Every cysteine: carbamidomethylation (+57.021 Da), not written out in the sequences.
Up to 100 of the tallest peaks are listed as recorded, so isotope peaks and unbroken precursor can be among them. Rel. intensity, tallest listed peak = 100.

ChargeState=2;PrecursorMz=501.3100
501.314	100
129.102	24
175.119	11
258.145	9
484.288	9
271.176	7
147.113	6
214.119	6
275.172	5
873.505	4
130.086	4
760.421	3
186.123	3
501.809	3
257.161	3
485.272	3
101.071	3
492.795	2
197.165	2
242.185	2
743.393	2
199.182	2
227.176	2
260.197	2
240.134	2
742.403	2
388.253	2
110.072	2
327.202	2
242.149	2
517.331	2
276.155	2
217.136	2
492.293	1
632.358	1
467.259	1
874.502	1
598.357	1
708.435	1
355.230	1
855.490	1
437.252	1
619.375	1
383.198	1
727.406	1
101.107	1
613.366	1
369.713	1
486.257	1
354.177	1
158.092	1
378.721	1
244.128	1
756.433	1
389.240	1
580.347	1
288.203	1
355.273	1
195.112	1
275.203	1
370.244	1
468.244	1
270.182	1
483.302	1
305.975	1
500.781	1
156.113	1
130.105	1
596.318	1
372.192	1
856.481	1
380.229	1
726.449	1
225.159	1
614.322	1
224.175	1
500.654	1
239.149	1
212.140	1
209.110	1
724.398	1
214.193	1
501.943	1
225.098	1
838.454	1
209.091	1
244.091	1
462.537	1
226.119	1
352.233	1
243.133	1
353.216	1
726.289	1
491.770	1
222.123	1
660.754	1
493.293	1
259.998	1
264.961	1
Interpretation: KQLRSIEK [99%]
Elemental formula: C43H80N14O13
Monoisotopic mass: 1000.6029 Da
Precursor mass error: +2.5 ppm
Cleavages seen: 6 of 7
Protein: Coiled-coil domain-containing protein 86 (CCDC86, Q9H6F5)
Protein positions: 334-341
Organism: Homo sapiens
Observed mass: 1000.605 Da
Order taken from the database: R4-S5
Peak identities:
147.113: y1
276.155: y2
389.240: y3
873.505: y7
437.252: y7++
257.161: b2
370.244: b3
613.366: b5
726.449: b6
855.490: b7
129.102: y1-H2O
130.086: y1-NH3
258.145: y2-H2O
856.481: y7-NH3
239.149: b2-H2O
240.134: b2-NH3
352.233: b3-H2O
353.216: b3-NH3
101.107: a1
492.293: p-H2O++
492.795: p-NH3++
101.071: imm Q
130.105: y1-H2O isotope
493.293: p-NH3++ isotope
874.502: y7 isotope
Probable co-eluting peptide: KLQDKIEK (2+), giving b2 242.185, b4 485.272, y4 517.331, y5 632.358, y6 760.421

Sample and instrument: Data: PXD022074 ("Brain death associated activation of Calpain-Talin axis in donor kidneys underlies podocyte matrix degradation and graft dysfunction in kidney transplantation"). Organism: Homo sapiens. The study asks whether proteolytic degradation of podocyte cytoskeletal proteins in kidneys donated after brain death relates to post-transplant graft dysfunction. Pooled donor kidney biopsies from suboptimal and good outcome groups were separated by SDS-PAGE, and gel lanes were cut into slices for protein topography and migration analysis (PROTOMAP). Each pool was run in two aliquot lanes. Recorded for this sample: run type: fraction series; material: kidney cortex biopsy, pooled; fraction: gel slice 12. Protein cleavage by trypsin. For these measurements the instrument was Q Exactive HF.